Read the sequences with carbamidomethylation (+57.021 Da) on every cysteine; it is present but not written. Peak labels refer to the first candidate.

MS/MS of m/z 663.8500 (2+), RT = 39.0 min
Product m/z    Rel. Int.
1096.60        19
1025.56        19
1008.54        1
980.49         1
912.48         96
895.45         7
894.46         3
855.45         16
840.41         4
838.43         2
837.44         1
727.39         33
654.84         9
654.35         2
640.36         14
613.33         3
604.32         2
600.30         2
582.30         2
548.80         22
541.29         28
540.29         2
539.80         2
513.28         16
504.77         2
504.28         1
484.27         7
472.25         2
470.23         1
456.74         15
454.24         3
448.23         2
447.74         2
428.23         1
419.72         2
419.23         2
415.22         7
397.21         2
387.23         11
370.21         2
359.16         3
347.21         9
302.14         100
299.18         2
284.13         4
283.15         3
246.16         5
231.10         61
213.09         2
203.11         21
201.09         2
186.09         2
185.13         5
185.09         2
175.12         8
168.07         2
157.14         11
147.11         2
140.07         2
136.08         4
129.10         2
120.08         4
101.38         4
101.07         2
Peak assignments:
175.12	y1 +R
246.16	y2 +A
347.21	y3 +T
484.27	y4 +H
541.29	y5 +G
640.36	y6 +V
727.39	y7 +S
855.45	y8 +Q
428.23	y8(2+)
912.48	y9 +G
456.74	y9(2+)
1025.56	y10 +I
513.28	y10(2+)
1096.60	y11 +A
548.80	y11(2+)
613.33	y12(2+) +E
231.10	b2 +TE
302.14	b3 +A
415.22	b4 +I
472.25	b5 +G
600.30	b6 +Q
980.49	b10
837.44	y8-H2O
838.43	y8-NH3
419.23	y8-H2O(2+)
419.72	y8-NH3(2+)
894.46	y9-H2O
895.45	y9-NH3
447.74	y9-H2O(2+)
448.23	y9-NH3(2+)
1008.54	y10-NH3
504.28	y10-H2O(2+)
504.77	y10-NH3(2+)
539.80	y11-H2O(2+)
540.29	y11-NH3(2+)
604.32	y12-H2O(2+)
213.09	b2-H2O
284.13	b3-H2O
397.21	b4-H2O
454.24	b5-H2O
582.30	b6-H2O
203.11	a2
387.23	a4
654.84	prec-H2O(2+)
157.14	int(AI-CO)
185.13	int(AI)
186.09	int(GQ)
201.09	int(EA)
299.18	int(IGQ)
370.21	int(AIGQ)
101.07	immonium Q
Match: TEAIGQSVGHTAR - almost certain, 99%
Modified residues: none | Precursor error: +12.6 ppm | Backbone bonds with an ion: 12 of 12 | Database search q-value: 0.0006 | Precursor neutral mass: 1325.685 Da

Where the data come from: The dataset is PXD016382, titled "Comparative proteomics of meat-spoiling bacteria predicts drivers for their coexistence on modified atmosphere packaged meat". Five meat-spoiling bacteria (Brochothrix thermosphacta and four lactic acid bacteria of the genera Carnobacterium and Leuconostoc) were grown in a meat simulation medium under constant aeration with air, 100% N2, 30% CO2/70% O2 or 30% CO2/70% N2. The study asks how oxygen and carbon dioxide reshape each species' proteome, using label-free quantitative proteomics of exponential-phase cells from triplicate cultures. Conditions of this sample: material: bacterial cells; medium: meat simulation medium; time: exponential growth phase. Proteolytic enzyme: trypsin. Recorded with HCD fragmentation (instrument: Q Exactive HF-X).